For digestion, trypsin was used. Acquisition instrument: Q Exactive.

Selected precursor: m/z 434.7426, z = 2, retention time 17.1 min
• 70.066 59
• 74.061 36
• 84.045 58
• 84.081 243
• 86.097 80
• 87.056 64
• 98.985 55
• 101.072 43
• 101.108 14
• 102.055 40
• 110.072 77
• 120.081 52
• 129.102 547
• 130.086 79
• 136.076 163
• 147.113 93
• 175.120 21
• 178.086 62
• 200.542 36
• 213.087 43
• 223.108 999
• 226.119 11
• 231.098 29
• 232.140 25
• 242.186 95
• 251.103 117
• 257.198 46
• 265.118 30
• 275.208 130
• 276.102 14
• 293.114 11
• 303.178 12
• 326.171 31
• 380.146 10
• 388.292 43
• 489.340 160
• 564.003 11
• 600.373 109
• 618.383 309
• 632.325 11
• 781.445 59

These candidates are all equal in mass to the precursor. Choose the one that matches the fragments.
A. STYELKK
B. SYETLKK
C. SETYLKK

B. Matched b and y ion counts: 4 for A, 8 for B and 4 for C.

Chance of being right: 99%
Peak annotations: {"74.061": "immonium T", "84.045": "immonium E-H2O", "84.081": "immonium K-NH3", "86.097": "immonium L/I", "101.108": "immonium K", "102.055": "immonium E", "129.102": "y1-H2O", "130.086": "y1-NH3", "136.076": "immonium Y", "147.113": "y1", "213.087": "ET-H2O internal", "223.108": "a2", "231.098": "ET internal", "242.186": "LK internal", "251.103": "b2", "257.198": "y2-H2O", "265.118": "YE-CO internal", "275.208": "y2", "293.114": "YE internal", "380.146": "b3", "388.292": "y3", "489.340": "y4", "600.373": "y5-H2O", "618.383": "y5", "781.445": "y6"}